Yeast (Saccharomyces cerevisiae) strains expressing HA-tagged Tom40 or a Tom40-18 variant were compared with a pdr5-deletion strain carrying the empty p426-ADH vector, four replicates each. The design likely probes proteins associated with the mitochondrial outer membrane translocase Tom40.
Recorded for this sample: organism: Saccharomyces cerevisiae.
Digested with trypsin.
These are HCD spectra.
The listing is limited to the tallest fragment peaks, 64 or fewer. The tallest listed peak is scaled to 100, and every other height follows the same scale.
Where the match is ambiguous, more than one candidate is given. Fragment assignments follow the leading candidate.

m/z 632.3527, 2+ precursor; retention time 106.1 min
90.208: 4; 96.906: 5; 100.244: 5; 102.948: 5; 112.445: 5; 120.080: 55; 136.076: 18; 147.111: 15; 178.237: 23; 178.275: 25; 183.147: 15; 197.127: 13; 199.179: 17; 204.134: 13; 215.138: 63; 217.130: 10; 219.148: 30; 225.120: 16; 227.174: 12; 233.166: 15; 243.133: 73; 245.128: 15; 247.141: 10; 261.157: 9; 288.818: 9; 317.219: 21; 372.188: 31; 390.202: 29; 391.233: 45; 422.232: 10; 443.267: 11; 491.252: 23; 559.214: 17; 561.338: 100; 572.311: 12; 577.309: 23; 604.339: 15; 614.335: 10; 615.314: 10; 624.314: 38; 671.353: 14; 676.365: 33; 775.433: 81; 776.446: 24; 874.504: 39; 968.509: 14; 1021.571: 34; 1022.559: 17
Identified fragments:
  147.111 y1 +K
  204.134 y2 +G
  317.219 y3 +I
  561.338 y5 +PF
  676.365 y6 +D
  775.433 y7 +V
  874.504 y8 +V
  1021.571 y9 +F
  243.133 b2 +EL
  390.202 b3 +F
  225.120 b2-H2O
  372.188 b3-H2O
  215.138 a2
  233.166 int LF-CO
  245.128 int PF
  261.157 int LF
  120.080 imm(F)
Match: ELFVVDPFIGK
Confidence: secure
Formula: C62H94N12O16 | Monoisotopic mass: 1262.6911 Da | Intensity explained: 57% | Cleavages seen: 8 of 10 | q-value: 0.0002 | Neutral mass: 1262.691 Da | Residues the ladder does not order: E1-L2, P7-F8